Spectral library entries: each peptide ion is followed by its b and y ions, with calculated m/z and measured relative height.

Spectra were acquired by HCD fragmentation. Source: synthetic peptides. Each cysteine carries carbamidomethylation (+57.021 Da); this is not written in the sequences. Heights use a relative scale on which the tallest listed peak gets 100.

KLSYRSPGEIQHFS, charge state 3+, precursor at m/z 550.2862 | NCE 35
[106.0499,14] y1
[242.1863,25] b2
[253.1183,93] y2
[390.1772,89] y3
[445.2481,4] b8²⁺
[457.7220,4] y8²⁺
[509.7694,54] b9²⁺
[518.2358,7] y4
[566.3115,57] b10²⁺
[579.2885,11] y10²⁺
[630.3408,100] b11²⁺
[660.8202,18] y11²⁺
[698.8702,36] b12²⁺
[704.3362,86] y12²⁺
[760.8782,61] y13²⁺
[817.3839,4] y7
[914.4366,7] y8
[1259.6743,11] b11

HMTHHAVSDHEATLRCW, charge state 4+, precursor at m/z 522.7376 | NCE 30
[205.0972,8] y1
[254.1103,2] b4²⁺
[269.1067,10] b2
[322.6397,22] b5²⁺
[358.1583,16] b6²⁺
[365.1278,3] y2
[368.1840,2] y5²⁺
[370.1544,5] b3
[385.1700,28] b10³⁺
[407.6925,5] b7²⁺
[428.1842,42] b11³⁺
[451.8633,19] b12³⁺
[485.5458,2] b13³⁺
[507.2133,20] b4
[508.7220,34] b9²⁺
[521.2289,9] y3
[523.2405,100] b14³⁺
[527.9124,25] y13³⁺
[536.7533,8] y8²⁺
[573.5987,2] y14³⁺
[575.2742,1] b15³⁺
[577.2514,13] b10²⁺
[594.2667,2] y9²⁺
[607.2812,3] y15³⁺
[628.6178,1] b16³⁺
[634.3130,10] y4
[637.7828,5] y10²⁺
[641.7727,1] b11²⁺
[644.2722,1] b5
[650.9614,5] y16³⁺
[687.3170,11] y11²⁺
[722.8355,16] y12²⁺
[735.3607,24] y5
[791.3650,4] y13²⁺
[806.3978,30] y6
[935.4404,9] y7
[1016.4366,3] b9

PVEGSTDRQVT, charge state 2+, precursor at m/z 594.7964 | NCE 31
[120.0655,3] y1
[197.1284,38] b2
[326.1711,13] b3
[383.1925,2] b4
[421.7038,1] b8²⁺
[485.7331,15] b9²⁺
[503.2936,8] y4
[535.2673,10] b10²⁺
[618.3206,2] y5
[719.3682,6] y6
[806.4003,9] y7
[842.4003,2] b8
[863.4218,46] y8
[970.4589,5] b9
[992.4644,100] y9
[1069.5272,1] b10
[1091.5327,24] y10

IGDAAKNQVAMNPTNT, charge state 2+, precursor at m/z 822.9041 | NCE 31
[120.0655,1] y1
[171.1128,13] b2
[234.1084,23] y2
[286.1397,9] b3
[335.1561,8] y3
[357.1768,5] b4
[399.7089,2] b8²⁺
[428.2140,10] b5
[432.2089,100] y4
[449.2431,3] b9²⁺
[484.7616,8] b10²⁺
[546.2518,21] y5
[550.2819,3] b11²⁺
[556.3090,9] b6
[607.3033,7] b12²⁺
[655.8297,3] b13²⁺
[670.3519,9] b7
[677.2923,2] y6
[706.3536,2] b14²⁺
[748.3294,3] y7
[763.3750,1] b15²⁺
[798.4105,14] b8
[897.4789,27] b9
[968.5160,20] b10
[1099.5564,18] b11
[1213.5994,41] b12
[1217.5942,2] y11
[1288.6315,1] y12
[1411.6998,3] b14

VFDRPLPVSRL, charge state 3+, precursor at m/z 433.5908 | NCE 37
[132.1019,11] y1
[247.1441,4] b2
[259.6397,10] b4²⁺
[286.1818,12] y5²⁺
[288.2030,3] y2
[308.1661,6] b5²⁺
[375.2350,28] y3
[469.3007,57] y8²⁺
[474.3035,37] y4
[518.2722,23] b4
[526.8142,37] y9²⁺
[571.3562,96] y5
[600.3484,100] y10²⁺
[615.3250,5] b5
[684.4403,7] y6
[728.4090,16] b6
[781.4930,61] y7
[825.4617,10] b7

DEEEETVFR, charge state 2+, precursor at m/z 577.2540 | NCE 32
[175.1190,38] y1
[245.0768,96] b2
[322.1874,54] y2
[374.1194,23] b3
[421.2558,31] y3
[503.1620,6] b4
[522.3035,67] y4
[651.3461,72] y5
[780.3887,95] y6
[909.4312,100] y7

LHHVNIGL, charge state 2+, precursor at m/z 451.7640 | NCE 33
[132.1019,50] y1
[189.1234,57] y2
[244.1424,2] b4²⁺
[251.1503,22] b2
[301.1639,89] b5²⁺
[302.2074,5] y3
[357.7059,7] b6²⁺
[386.2166,13] b7²⁺
[388.2092,61] b3
[395.2219,1] y7²⁺
[487.2776,27] b4
[601.3205,100] b5
[652.3777,2] y6
[714.4045,16] b6
[771.4260,12] b7
[789.4366,3] y7

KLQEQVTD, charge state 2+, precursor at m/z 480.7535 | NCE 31
[134.0448,41] y1
[235.0925,100] y2
[242.1863,7] b2
[250.1474,3] b4²⁺
[314.1767,7] b5²⁺
[370.2449,13] b3
[414.2347,19] b7²⁺
[499.2875,17] b4
[627.3461,53] b5
[726.4145,53] b6
[827.4622,6] b7